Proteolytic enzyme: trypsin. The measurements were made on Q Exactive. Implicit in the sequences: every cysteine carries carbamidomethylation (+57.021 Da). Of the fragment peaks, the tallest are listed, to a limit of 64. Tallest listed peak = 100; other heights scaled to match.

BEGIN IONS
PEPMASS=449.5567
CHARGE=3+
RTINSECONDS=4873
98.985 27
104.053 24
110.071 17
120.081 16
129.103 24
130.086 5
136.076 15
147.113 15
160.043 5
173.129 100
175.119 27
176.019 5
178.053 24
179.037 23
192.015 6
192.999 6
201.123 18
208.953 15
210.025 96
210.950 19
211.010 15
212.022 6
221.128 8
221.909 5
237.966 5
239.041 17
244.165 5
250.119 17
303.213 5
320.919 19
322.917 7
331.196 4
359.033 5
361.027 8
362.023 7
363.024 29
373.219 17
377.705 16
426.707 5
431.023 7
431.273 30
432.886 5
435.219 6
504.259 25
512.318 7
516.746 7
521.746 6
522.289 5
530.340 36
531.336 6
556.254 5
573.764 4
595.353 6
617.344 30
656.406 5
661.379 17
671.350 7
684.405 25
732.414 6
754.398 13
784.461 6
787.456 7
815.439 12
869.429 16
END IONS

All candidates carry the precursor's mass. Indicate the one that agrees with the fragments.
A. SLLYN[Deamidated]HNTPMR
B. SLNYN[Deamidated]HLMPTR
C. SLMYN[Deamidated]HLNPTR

SLNYN[Deamidated]HLMPTR, labeled B.

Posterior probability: 99%
Peak identities: 175.119 (y1+ +R), 373.219 (y3+ +PT), 504.259 (y4+ +M), 617.344 (y5+ +L), 754.398 (y6+ +H), 377.705 (y6++), 869.429 (y7+ +N[Deamidated]), 435.219 (y7++), 516.746 (y8++ +Y), 201.123 (b2+ +SL), 426.707 (y7-NH3++), 173.129 (a2+), 104.053 (immonium M), 110.071 (immonium H), 136.076 (immonium Y)